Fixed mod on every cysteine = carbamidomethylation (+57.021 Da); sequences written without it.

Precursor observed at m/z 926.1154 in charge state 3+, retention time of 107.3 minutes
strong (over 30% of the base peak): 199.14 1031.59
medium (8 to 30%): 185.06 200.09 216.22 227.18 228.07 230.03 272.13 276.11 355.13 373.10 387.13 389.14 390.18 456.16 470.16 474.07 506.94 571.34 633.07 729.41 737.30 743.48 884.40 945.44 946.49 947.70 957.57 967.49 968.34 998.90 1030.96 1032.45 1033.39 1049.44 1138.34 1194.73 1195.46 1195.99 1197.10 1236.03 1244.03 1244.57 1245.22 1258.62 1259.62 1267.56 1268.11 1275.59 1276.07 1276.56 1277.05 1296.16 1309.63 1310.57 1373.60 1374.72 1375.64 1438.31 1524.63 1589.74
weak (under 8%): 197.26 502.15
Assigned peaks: 272.13: y2 +PR; 737.30: y6; 884.40: y7 +M(+15.99); 1031.59: y8 +F; 1258.62: y10 +NI; 1373.60: y11 +N(+0.98); 945.44: y16(2+); 1030.96: y18(2+) +GI; 1138.34: y20(2+) +NT; 1195.99: y21(2+) +D; 1276.07: y22(2+) +C; 227.18: b2 +II; 387.13: b3 +C; 502.15: b4 +D; 1244.03: b22-H2O(2+); 199.14: a2; 1032.45: y8 M+1; 1259.62: y10 M+1
Peptide candidates: {"IICDNTGITTVSKN(+0.98)NIFM(+15.99)SNTYPR": "60%", "IICDNTGITTVSKNN(+0.98)IFM(+15.99)SNTYPR": "30%"}
The peaks do not settle the modification site.
Species: Mus musculus | Precursor neutral mass: 2775.324 Da

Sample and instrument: The sample analysed here came from Mus musculus. The enzyme used for digestion was trypsin. Fragment masses are of low resolution, good to about 0.5 m/z.